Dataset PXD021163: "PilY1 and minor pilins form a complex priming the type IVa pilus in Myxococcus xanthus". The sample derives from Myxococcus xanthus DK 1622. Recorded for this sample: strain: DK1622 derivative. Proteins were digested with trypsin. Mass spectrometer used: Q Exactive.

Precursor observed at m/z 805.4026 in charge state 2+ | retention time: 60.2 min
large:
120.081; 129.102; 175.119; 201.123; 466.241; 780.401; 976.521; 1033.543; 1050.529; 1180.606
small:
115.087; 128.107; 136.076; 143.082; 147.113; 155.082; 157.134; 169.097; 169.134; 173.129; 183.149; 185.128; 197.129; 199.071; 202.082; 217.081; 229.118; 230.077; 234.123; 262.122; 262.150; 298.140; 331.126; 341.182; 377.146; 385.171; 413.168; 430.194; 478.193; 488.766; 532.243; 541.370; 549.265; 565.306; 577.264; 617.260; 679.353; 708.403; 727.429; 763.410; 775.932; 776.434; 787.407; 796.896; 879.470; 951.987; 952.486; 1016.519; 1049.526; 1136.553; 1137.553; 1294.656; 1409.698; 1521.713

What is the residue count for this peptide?
15 residues in total.

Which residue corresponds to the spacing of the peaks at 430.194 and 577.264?
That is a gap of 147.070, so it matches phenylalanine (F) (residue mass 147.068).

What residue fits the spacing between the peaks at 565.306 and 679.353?
Here the gap is 114.047, a match for asparagine (N) with its residue mass of 114.043.

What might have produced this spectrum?
VTDNFGPVTNVGFSR
Match confidence: firm

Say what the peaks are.
y1	175.119
y2	262.150
y4	466.241
y5	565.306
y6	679.353
y7	780.401
y8	879.470
y9	976.521
y9++	488.766
y10	1033.543
y11	1180.606
y12	1294.656
b2	201.123
b4	430.194
b5	577.264
y10-NH3	1016.519
b3-H2O	298.140
b4-NH3	413.168
b6-NH3	617.260
a2	173.129
a5	549.265
precursor-NH3++	796.896
int GP	155.082
int PV-CO	169.134
int PV	197.129
int TD-H2O	199.071
int DN-CO	202.082
int TD	217.081
int DN	230.077
int TDN	331.126
int DNF	377.146
int TDNF	478.193
imm. F	120.081

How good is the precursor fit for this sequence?
Calculation gives m/z 805.4021, hence an error of +0.6 ppm.

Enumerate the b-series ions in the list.
b2, b4 and b5.

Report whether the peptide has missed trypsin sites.
Zero.

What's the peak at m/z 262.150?
What appears at m/z 262.150 is y2, namely the last 2 residues (SR), charge 1+.